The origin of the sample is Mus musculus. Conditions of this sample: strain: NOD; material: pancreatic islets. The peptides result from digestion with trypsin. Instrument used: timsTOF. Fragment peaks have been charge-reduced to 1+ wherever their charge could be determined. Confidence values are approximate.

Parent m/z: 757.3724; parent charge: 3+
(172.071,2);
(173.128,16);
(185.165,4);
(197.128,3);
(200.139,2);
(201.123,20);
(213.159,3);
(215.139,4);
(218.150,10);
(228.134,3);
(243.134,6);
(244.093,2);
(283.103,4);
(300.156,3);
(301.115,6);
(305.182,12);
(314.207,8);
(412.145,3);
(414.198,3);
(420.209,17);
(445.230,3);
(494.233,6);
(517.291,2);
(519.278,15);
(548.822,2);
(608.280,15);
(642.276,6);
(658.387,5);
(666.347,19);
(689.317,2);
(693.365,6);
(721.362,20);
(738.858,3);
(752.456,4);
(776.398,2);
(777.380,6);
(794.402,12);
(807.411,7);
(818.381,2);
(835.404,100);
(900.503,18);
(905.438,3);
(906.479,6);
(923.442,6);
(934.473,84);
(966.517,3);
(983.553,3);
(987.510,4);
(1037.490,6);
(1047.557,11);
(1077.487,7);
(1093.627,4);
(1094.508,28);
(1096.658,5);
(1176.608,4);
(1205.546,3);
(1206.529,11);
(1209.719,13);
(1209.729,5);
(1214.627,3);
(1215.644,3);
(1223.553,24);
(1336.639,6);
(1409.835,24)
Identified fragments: int GN = 172.071 | int VL-CO = 185.165 | a2 = 200.139 | y2-NH3 = 201.123 | int VL = 213.159 | int LE-CO = 215.139 | y2 = 218.150 | b2 = 228.134 | int LE = 243.134 | int NE = 244.093 | int EGN-H2O = 283.103 | int LEG = 300.156 | int EGN = 301.115 | y3 = 305.182 | int LEGN = 414.198 | y4 = 420.209 | b4 = 494.233 | y5 = 519.278 | b5 = 608.280 | y6 = 666.347 | a6 = 693.365 | b6 = 721.362 | b13++ = 738.858 | y7-H2O = 776.398 | y7-NH3 = 777.380 | y7 = 794.402 | a7 = 807.411 | b7-NH3 = 818.381 | b7 = 835.404 | y8-H2O = 905.438 | a8 = 906.479 | y8 = 923.442 | b8 = 934.473 | y9 = 1037.490 | b9 = 1047.557 | y10-NH3 = 1077.487 | y10 = 1094.508 | b10 = 1176.608 | y11-H2O = 1205.546 | y11-NH3 = 1206.529 | y11 = 1223.553 | y12 = 1336.639
Best match: (cam)-LGEHNINVLEGNEQFVDSAK
Posterior probability: 70%
Measured neutral mass: 2269.095 Da